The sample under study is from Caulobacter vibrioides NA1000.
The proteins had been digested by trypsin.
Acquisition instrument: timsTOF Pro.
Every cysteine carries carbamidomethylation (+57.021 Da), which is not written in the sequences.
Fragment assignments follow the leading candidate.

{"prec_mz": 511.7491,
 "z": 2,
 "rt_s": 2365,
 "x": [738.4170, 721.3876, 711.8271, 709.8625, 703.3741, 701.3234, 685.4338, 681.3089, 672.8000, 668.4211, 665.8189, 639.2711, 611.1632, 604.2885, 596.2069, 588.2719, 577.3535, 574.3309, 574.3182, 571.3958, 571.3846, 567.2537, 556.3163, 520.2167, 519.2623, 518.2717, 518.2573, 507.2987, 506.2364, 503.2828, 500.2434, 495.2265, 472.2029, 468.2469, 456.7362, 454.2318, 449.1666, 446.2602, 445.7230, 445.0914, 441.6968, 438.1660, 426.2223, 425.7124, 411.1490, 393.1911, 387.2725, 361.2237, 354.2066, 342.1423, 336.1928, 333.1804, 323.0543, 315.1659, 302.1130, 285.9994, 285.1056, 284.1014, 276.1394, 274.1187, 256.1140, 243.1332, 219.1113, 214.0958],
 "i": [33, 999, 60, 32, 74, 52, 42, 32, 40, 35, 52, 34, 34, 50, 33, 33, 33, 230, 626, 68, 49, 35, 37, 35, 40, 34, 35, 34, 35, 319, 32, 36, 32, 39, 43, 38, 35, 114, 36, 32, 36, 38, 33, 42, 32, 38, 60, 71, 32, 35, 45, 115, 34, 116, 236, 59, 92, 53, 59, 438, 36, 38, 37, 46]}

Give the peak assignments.
721.3876 [y7], 574.3182 [y6], 274.1187 [a2], 503.2828 [y5], 302.1130 [b2], 315.1659 [y3-18], 333.1804 [y3], 446.2602 [y4], 703.3741 [y7-18], 284.1014 [b2-18], 454.2318 [y8^2+], 243.1332 [int. LE], 219.1113 [int. FA], 445.7230 [y8-17^2+], 520.2167 [b4]

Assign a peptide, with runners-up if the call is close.
1) DWFAGLEGK	near certain

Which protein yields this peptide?
UvrABC system protein A (uvrA, A0A0H3CB72), residues 449 to 457.

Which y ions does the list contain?
y3, y4, y5, y6, y7 and y8.

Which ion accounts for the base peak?
What appears at m/z 721.3876 is y7, namely the last 7 residues (FAGLEGK), charge 1+.